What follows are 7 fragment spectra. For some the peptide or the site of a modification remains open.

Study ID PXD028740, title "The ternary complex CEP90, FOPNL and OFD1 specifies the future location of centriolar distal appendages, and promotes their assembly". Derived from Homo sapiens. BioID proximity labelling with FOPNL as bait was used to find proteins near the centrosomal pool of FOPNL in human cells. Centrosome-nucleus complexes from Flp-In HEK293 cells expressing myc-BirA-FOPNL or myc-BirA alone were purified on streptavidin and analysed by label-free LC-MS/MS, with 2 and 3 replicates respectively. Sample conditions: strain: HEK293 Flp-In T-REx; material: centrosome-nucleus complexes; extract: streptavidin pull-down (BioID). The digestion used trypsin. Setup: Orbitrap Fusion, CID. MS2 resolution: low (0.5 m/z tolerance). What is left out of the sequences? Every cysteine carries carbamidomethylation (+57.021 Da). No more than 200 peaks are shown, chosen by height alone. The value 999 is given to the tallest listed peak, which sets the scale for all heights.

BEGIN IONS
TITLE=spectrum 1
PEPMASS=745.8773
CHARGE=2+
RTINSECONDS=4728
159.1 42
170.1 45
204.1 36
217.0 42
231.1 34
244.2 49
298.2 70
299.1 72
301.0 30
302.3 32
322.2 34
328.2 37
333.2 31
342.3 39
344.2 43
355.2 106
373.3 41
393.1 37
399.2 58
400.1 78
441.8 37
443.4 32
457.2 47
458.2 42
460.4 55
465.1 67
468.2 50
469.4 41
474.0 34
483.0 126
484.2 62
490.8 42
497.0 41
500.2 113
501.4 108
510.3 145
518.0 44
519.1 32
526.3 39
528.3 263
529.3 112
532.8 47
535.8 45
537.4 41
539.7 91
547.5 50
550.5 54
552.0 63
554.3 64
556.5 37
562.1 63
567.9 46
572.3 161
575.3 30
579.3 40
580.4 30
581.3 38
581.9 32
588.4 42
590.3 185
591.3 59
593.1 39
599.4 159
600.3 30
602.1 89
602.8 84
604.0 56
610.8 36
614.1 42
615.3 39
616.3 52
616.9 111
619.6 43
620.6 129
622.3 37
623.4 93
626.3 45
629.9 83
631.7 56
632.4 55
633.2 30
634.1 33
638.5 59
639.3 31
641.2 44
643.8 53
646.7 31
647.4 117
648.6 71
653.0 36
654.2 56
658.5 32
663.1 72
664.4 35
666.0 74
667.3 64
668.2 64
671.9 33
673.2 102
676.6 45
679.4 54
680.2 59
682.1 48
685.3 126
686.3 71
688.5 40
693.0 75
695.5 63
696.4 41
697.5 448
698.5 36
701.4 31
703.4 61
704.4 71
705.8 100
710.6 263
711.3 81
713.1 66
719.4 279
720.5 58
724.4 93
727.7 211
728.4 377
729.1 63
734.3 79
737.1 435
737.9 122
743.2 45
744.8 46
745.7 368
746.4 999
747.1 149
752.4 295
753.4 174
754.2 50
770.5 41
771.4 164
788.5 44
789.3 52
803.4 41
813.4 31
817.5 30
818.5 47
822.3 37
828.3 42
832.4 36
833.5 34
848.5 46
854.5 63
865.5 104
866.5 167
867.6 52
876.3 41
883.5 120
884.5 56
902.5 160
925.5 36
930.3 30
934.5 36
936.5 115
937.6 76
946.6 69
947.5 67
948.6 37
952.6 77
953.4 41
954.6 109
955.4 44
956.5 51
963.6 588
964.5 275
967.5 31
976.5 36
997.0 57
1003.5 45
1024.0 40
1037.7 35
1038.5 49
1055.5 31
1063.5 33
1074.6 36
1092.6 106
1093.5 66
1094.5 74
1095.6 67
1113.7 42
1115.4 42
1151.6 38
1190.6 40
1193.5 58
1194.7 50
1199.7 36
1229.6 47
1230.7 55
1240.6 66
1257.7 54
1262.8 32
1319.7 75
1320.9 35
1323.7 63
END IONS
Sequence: APETEPIDVAAHLQ
Est. probability: 99%
Mods: none
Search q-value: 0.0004
What each peak is: y4+ at 468.2, y6+ at 638.5, y8+ at 866.5, y9+ at 963.6, y10+ at 1092.6, y11+ at 1193.5, y13++ at 710.6, b3+ at 298.2, b4+ at 399.2, b5+ at 528.3, b9+ at 952.6, y8-H2O+ at 848.5, y9-NH3+ at 946.6, y10-H2O+ at 1074.6, b5-H2O+ at 510.3, b9-H2O+ at 934.5, precursor-H2O++ at 737.1, b5+ isotope at 529.3, y8+ isotope at 867.6, y9+ isotope at 964.5, y10+ isotope at 1093.5, y11+ isotope at 1194.7

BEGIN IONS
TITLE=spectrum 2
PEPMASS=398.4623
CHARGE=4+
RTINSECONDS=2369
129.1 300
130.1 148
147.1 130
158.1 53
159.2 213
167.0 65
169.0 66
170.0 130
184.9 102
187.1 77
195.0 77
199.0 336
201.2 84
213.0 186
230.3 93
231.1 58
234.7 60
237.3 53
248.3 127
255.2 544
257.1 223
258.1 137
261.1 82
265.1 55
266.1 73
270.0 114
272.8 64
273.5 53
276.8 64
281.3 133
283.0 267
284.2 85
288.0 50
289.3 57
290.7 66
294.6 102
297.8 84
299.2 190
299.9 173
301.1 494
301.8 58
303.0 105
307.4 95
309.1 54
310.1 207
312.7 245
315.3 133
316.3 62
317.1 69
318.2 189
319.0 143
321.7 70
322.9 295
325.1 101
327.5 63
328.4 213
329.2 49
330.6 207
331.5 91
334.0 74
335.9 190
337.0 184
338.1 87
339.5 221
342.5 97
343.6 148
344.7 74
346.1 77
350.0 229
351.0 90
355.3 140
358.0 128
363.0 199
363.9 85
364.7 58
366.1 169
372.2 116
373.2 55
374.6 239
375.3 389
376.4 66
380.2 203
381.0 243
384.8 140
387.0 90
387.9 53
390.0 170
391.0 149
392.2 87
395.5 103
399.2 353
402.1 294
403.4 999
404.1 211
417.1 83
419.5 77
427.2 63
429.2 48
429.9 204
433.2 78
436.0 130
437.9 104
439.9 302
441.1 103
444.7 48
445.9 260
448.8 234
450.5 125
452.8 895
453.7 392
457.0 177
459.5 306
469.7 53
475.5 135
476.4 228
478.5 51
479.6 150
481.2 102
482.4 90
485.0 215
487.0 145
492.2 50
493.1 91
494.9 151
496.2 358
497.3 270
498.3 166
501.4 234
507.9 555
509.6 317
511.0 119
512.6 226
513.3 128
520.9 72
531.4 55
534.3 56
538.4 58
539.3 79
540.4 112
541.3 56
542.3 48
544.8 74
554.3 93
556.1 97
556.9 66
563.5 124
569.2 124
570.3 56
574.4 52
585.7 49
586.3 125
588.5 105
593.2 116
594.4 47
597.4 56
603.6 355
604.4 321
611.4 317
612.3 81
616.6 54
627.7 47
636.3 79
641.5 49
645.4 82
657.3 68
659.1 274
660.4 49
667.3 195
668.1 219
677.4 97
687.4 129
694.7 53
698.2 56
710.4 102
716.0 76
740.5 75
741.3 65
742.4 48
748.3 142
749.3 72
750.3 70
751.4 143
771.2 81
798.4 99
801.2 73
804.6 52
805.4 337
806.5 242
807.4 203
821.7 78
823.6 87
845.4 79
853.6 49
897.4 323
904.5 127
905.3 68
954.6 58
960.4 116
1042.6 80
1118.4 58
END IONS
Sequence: AWKSTLVGHDTFTK
Est. probability: 99%
Mods: none
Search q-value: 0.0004
What each peak is: y1+ at 147.1, y2+ at 248.3, y4+ at 496.2, y5+ at 611.4, y6+ at 748.3, y7+ at 805.4, y7++ at 403.4, y8+ at 904.5, y8++ at 452.8, y9++ at 509.6, y11++ at 603.6, b5+ at 574.4, b6+ at 687.4, imm W at 159.2, y5+ isotope at 612.3, y6+ isotope at 749.3

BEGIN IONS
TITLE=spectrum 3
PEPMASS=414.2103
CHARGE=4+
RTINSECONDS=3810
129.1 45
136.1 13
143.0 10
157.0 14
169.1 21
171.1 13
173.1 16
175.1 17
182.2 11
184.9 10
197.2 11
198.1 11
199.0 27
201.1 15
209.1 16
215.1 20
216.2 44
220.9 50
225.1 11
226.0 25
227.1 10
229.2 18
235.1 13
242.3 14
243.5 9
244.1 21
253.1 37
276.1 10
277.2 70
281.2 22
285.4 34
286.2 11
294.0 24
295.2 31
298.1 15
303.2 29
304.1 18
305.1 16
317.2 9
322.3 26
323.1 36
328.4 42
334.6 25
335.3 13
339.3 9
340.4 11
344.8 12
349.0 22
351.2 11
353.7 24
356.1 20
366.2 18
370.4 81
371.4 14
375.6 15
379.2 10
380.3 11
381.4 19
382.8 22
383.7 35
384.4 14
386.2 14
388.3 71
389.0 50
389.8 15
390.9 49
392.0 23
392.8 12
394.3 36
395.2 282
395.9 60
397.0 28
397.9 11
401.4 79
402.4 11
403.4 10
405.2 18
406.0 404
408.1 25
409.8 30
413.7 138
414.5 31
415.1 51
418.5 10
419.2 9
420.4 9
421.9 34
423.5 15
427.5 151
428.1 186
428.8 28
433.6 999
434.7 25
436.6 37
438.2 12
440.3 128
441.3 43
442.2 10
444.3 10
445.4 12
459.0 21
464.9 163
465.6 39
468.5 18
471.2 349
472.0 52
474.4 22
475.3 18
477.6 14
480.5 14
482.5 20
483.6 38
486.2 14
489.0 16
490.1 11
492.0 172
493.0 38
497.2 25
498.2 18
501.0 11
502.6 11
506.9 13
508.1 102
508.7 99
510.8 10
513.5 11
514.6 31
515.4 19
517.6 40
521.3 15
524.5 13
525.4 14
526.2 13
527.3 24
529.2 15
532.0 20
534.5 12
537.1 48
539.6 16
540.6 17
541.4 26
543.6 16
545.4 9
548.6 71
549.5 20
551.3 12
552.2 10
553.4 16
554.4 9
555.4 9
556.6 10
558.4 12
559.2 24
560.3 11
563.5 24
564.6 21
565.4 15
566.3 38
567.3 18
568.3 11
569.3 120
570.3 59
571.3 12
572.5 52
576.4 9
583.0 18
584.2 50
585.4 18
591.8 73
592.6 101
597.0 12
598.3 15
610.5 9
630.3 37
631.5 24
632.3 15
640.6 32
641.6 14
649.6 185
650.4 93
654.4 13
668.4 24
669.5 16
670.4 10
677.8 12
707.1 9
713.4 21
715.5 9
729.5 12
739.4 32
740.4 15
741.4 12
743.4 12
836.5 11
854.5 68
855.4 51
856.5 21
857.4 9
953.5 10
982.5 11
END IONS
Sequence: NELDSLKDAVEHQR
Est. probability: 99%
Mods: none
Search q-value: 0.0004
What each peak is: y2+ at 303.2, y3+ at 440.3, y4+ at 569.3, y5+ at 668.4, y6+ at 739.4, y6++ at 370.4, y7+ at 854.5, y7++ at 428.1, y8++ at 492.0, y10+++ at 395.2, y11++ at 649.6, y11+++ at 433.6, y12+++ at 471.2, b2+ at 244.1, b5+ at 559.2, y13-H2O+++ at 508.1, a2+ at 216.2, y3+ isotope at 441.3, b5+ isotope at 560.3, y4+ isotope at 570.3, y6+ isotope at 740.4

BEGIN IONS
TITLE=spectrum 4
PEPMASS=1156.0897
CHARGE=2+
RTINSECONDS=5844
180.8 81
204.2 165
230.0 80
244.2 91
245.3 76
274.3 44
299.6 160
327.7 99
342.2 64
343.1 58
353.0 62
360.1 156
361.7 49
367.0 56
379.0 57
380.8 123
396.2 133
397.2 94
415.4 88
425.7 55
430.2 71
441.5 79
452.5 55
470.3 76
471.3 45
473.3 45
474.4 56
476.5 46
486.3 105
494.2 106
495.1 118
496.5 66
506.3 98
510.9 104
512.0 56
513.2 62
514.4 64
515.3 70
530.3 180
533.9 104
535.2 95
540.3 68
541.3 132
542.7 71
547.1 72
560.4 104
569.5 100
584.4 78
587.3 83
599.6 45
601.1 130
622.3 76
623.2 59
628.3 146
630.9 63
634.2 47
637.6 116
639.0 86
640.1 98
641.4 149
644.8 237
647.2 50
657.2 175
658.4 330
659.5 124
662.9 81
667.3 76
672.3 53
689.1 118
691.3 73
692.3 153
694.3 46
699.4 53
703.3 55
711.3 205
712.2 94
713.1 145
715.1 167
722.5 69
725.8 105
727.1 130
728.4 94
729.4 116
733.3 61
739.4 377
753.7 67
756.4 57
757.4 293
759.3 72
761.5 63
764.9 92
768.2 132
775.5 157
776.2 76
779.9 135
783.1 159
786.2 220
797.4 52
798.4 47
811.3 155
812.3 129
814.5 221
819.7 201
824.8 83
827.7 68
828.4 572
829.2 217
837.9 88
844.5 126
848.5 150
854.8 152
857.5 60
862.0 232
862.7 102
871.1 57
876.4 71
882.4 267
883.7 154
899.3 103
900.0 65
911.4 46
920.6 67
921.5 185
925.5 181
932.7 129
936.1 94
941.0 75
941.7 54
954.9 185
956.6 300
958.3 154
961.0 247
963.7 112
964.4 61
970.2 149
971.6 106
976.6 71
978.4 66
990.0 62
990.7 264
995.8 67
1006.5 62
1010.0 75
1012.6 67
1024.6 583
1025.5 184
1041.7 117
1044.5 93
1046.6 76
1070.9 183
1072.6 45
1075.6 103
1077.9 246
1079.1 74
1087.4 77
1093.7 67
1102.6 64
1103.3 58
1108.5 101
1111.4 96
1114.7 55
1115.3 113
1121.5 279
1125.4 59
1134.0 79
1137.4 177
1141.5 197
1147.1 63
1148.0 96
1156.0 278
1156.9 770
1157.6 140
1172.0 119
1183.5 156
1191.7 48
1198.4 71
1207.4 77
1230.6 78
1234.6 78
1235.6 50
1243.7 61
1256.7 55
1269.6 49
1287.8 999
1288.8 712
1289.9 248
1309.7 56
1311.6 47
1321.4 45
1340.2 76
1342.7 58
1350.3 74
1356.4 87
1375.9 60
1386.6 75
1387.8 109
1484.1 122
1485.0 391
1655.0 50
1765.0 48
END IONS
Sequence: AVEDDQVAPVPLNVVETSSSVR
Est. probability: 99%
Mods: none
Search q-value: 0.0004
What each peak is: y2+ at 274.3, y5+ at 535.2, y9+ at 963.7, y12+ at 1287.8, y14+ at 1484.1, b4+ at 415.4, b5+ at 530.3, b6+ at 658.4, b7+ at 757.4, b8+ at 828.4, b9+ at 925.5, b10+ at 1024.6, b11+ at 1121.5, b12+ at 1234.6, y17-NH3+ at 1765.0, b6-NH3+ at 641.4, b7-H2O+ at 739.4, b8-NH3+ at 811.3, a7+ at 729.4, b6+ isotope at 659.5, b8+ isotope at 829.2, b10+ isotope at 1025.5, b12+ isotope at 1235.6, y12+ isotope at 1288.8

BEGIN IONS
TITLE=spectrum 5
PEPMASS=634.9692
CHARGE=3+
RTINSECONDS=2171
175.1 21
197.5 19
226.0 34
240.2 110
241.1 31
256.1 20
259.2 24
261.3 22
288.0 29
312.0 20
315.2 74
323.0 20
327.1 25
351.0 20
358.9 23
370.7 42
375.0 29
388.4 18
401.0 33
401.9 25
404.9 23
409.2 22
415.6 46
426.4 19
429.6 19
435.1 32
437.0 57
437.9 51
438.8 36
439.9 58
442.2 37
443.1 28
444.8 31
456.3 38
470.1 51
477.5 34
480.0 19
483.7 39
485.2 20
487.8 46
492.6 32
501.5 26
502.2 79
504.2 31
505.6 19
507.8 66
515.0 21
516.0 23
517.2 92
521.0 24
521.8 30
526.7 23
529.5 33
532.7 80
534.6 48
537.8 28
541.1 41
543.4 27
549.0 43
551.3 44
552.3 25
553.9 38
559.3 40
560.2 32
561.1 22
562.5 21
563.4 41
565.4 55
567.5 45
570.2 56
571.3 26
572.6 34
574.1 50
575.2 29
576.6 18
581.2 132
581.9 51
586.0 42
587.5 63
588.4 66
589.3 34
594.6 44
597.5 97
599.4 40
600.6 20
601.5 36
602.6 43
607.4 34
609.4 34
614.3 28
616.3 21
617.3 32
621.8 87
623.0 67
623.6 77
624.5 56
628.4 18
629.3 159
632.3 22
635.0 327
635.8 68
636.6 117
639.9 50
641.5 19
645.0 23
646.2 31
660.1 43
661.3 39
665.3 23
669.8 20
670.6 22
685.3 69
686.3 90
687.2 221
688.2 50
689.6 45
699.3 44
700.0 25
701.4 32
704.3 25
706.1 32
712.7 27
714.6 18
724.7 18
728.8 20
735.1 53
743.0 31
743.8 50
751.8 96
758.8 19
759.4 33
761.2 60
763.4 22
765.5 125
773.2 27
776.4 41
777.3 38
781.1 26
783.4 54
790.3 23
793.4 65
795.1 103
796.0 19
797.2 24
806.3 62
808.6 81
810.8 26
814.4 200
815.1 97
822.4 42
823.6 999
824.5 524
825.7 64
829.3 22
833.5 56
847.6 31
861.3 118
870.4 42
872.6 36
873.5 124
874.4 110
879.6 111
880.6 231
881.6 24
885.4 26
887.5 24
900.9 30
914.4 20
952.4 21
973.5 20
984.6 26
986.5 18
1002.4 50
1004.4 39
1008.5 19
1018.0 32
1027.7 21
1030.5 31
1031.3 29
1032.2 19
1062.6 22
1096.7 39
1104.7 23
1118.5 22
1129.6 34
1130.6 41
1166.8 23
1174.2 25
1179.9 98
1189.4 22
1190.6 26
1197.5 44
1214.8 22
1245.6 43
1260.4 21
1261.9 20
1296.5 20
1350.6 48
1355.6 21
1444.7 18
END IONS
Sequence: GSLGSQGAKDEPEEELQ[+0.9840]K
Est. probability: 90%
Mods: deamidation on Q17
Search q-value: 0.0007
What each peak is: y6+ at 776.4, y7+ at 873.5, y10+ at 1245.6, y12++ at 687.2, y13++ at 751.8, y14++ at 795.1, y15++ at 823.6, b4+ at 315.2, b11+ at 1030.5, y16-H2O+++ at 581.2, b3-H2O+ at 240.2, b16++ or y15-H2O++ at 814.4

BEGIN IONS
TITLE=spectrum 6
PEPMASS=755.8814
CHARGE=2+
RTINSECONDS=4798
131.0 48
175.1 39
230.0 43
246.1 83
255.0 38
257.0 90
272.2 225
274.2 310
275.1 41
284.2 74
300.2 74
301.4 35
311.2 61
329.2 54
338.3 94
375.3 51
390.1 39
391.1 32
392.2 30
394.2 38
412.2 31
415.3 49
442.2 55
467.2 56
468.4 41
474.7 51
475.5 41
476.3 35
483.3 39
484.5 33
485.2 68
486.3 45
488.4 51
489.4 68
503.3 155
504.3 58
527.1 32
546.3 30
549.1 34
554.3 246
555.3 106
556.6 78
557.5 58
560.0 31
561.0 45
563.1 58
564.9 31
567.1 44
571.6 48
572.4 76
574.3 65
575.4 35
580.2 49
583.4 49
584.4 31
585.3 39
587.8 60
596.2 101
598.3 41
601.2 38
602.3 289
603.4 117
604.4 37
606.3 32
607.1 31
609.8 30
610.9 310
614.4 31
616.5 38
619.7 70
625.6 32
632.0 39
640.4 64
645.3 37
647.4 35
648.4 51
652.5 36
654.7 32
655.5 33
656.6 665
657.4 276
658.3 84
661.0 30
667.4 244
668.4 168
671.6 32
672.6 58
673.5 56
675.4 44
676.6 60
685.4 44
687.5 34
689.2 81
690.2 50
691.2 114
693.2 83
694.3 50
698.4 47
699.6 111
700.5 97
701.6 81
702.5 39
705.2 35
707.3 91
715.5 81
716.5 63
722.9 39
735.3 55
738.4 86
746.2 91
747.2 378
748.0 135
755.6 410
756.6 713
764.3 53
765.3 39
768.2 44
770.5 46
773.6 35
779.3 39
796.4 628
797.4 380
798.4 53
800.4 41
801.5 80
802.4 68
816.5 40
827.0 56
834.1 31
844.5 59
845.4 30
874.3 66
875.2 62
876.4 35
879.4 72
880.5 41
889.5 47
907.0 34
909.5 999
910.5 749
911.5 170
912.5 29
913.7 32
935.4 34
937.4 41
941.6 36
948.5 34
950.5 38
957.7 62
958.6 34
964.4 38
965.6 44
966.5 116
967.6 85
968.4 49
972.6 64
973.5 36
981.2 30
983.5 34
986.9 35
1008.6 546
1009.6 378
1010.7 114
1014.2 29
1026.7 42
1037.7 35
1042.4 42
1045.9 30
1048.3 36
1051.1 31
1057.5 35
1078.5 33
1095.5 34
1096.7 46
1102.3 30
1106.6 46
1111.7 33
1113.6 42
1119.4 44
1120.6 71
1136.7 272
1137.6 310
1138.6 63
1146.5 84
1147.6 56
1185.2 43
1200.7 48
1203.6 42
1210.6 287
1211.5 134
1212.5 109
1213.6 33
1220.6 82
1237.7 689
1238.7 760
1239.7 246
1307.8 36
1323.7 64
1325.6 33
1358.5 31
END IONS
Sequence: LCTQVIEISEYR
Est. probability: 99%
Mods: only the fixed ones
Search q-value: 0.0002
What each peak is: y1+ at 175.1, y2+ at 338.3, y3+ at 467.2, y4+ at 554.3, y5+ at 667.4, y6+ at 796.4, y7+ at 909.5, y8+ at 1008.6, y9+ at 1136.7, y10+ at 1237.7, y11++ at 699.6, b2+ at 274.2, b3+ at 375.3, b4+ at 503.3, b5+ at 602.3, b6+ at 715.5, b7+ at 844.5, y10-NH3+ at 1220.6, b5-NH3+ at 585.3, b6-NH3+ at 698.4, a2+ at 246.1, a5+ at 574.3, precursor-H2O++ at 747.2, b4+ isotope at 504.3, y4+ isotope at 555.3, b5+ isotope at 603.4, y6+ isotope at 797.4, b7+ isotope at 845.4, y7+ isotope at 910.5, y8+ isotope at 1009.6

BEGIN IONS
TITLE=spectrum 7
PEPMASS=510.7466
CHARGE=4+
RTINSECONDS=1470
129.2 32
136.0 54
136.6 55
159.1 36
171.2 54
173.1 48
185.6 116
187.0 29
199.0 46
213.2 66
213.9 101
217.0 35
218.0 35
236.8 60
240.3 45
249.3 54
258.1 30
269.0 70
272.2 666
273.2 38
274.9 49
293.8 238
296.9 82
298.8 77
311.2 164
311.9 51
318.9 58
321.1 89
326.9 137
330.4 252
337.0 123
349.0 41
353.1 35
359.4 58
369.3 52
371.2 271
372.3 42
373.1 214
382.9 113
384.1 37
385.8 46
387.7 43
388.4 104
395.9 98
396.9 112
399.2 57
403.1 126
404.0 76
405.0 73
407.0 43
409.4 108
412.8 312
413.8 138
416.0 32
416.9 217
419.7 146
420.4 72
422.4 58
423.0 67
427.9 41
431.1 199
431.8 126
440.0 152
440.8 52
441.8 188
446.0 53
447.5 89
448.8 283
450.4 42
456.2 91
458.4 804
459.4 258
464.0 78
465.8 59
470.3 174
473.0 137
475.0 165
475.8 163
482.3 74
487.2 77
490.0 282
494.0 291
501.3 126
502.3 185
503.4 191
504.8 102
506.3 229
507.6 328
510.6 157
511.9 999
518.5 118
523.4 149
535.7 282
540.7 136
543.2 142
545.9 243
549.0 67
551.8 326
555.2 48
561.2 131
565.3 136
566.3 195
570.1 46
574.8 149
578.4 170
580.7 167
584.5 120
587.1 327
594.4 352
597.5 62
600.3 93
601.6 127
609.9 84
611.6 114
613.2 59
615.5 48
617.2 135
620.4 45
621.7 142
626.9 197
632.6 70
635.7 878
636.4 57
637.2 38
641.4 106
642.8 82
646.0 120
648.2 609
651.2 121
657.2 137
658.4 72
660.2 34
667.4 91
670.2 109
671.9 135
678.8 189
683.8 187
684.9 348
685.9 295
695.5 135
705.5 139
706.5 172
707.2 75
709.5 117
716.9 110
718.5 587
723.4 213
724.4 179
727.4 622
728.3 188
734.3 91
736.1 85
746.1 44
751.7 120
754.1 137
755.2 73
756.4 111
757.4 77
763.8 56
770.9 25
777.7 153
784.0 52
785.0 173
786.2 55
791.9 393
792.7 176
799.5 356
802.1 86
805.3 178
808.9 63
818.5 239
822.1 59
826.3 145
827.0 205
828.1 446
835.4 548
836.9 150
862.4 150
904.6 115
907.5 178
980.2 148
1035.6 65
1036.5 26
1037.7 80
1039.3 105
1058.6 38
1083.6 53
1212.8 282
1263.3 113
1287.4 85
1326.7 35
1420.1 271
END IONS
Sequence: KEIQN[+0.9840]GNLHESDSESVPR
Est. probability: 55%
Other candidates: KEIQNGN[+0.9840]LHESDSESVPR, 35%
What each peak is, assuming the first: y2+ at 272.2, y4+ at 458.4, y5+ at 587.1, y9++ at 503.4, b2+ at 258.1, b9+ at 1035.6, b9++ at 518.5, b12++ at 683.8, b13++ at 727.4, b14++ at 791.9, y3+ or b3+ at 371.2, y15++ or b15++ at 835.4, precursor-H2O++++ at 506.3, y4+ isotope at 459.4, b9+ isotope at 1036.5